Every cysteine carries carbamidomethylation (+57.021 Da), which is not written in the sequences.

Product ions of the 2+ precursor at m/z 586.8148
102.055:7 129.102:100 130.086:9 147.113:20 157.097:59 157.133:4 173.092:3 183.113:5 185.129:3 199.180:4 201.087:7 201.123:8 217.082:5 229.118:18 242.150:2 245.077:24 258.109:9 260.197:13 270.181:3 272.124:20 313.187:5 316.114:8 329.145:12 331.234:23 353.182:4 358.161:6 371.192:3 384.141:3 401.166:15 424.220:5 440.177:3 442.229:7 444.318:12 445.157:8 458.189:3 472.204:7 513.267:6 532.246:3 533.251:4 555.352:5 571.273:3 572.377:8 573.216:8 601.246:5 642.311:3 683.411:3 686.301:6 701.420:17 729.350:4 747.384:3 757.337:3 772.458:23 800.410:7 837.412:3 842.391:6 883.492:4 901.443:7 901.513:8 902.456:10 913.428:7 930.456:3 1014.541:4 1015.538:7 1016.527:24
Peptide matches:
#1 (carb)-LDEAEQIALK (0.50)
#2 (carb)-LDEAEQLALK (0.50)
Mass alone cannot separate the I and L versions.
Precursor neutral mass: 1171.615 Da
Marked peaks for the leading candidate: 102.055: Imm-E, 129.102: a1, 130.086: y1-NH3, 147.113: y1, 157.097: b1, 157.133: int IA-CO, 173.092: int EA-CO, 185.129: int IA, 201.087: int EA, 217.082: int DE-CO, 242.150: int QI, 245.077: int DE, 258.109: int EQ, 260.197: y2, 272.124: b2, 313.187: int QIA, 316.114: int DEA, 329.145: int AEQ, 331.234: y3, 353.182: int EQI-H2O, 371.192: int EQI, 401.166: b3, 442.229: int AEQI, 444.318: y4, 445.157: int DEAE, 458.189: int EAEQ, 472.204: b4, 555.352: y5-NH3, 572.377: y5, 601.246: b5, 683.411: y6-H2O, 701.420: y6, 772.458: y7, 842.391: b7, 883.492: y8-H2O, 913.428: b8, 1016.527: y9

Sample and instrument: Sample origin: Homo sapiens. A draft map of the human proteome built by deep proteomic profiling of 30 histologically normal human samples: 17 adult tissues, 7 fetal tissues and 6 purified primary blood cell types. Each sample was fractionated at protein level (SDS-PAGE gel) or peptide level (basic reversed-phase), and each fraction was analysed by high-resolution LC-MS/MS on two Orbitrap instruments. Experimental condition: clinical group: histologically normal; time: adult; material: esophagus; extract: basic reversed-phase peptide fractionation; method: basic reversed-phase fractionation, LTQ Orbitrap Velos; fraction: 21. The protease here was trypsin. These are HCD spectra.